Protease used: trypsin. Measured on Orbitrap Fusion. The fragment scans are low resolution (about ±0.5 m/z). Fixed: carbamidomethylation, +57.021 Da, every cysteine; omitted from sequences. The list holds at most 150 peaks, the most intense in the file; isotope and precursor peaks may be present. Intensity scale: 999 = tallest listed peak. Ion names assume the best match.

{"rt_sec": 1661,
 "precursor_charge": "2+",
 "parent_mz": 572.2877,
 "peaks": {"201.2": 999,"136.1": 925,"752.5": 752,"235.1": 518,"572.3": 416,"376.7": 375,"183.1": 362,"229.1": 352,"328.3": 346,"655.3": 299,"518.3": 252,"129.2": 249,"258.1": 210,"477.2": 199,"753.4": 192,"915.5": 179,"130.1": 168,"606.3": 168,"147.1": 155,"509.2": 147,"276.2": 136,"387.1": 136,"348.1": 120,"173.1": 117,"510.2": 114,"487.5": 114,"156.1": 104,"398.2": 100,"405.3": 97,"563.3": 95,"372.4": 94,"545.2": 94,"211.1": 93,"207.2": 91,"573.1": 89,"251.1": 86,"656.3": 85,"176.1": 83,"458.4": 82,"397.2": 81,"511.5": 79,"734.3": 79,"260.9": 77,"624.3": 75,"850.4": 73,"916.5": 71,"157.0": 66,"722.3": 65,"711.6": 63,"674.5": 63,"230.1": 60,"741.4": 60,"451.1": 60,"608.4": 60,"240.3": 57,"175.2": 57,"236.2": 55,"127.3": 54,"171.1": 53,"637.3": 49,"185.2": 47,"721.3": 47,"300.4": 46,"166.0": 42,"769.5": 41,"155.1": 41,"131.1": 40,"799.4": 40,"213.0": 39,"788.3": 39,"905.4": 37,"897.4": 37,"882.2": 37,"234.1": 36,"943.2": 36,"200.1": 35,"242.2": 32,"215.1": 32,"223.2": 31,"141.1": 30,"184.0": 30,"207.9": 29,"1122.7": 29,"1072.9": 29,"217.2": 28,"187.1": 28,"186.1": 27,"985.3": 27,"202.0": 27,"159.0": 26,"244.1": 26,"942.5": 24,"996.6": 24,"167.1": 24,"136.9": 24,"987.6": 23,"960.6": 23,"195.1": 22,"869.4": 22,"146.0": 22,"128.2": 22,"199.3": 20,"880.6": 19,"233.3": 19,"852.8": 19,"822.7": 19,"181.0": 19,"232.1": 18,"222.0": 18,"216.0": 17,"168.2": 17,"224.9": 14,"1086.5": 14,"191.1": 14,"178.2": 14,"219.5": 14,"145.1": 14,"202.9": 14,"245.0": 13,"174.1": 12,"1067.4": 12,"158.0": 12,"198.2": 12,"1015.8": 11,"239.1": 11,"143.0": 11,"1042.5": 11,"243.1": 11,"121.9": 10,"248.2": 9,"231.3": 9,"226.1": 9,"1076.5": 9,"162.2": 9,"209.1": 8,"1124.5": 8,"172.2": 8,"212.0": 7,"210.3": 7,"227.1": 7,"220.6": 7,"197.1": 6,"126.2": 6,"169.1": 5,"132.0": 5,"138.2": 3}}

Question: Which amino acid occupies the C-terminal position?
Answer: Lysine, i.e. K.

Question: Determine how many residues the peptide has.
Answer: Number of residues: 9.

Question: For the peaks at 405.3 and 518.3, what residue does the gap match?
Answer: The match is leucine or isoleucine (L/I): gap 113.0, residue mass 113.1.

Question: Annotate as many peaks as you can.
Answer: a2+ at 201.2 | Imm-Y at 136.1 | y6+ at 752.5 | y6++ at 376.7 | b2+ at 229.1 | y5++ at 328.3 | y5+ at 655.3 | y4+ at 518.3 | y1-H2O+ at 129.2 | y2-H2O+ at 258.1 | y6+ isotope at 753.4 | y7+ at 915.5 | y1+ at 147.1 | y2+ at 276.2 | y3-H2O+ at 387.1 | y3+ at 405.3 | precursor-H2O++ at 563.3 | b2-H2O+ at 211.1 | y5+ isotope at 656.3 | y7++ at 458.4 | y6-H2O+ at 734.3 | b7-H2O+ at 850.4 | y7+ isotope at 916.5 | b5-H2O+ at 608.4 | y5-H2O+ at 637.3 | b6-H2O+ at 721.3 | y7-H2O+ at 897.4 | y8-H2O+ at 996.6

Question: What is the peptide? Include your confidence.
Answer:
#1 EVYPHLEEK: firm

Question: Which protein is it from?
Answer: OsmC-like protein (MSMEG_2421, A0QV23), residues 80 to 88.

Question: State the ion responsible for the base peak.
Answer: Peak m/z 201.2 -> a2+: the first 2 residues (EV), charge 1+, minus CO.

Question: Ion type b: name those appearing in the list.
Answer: b2.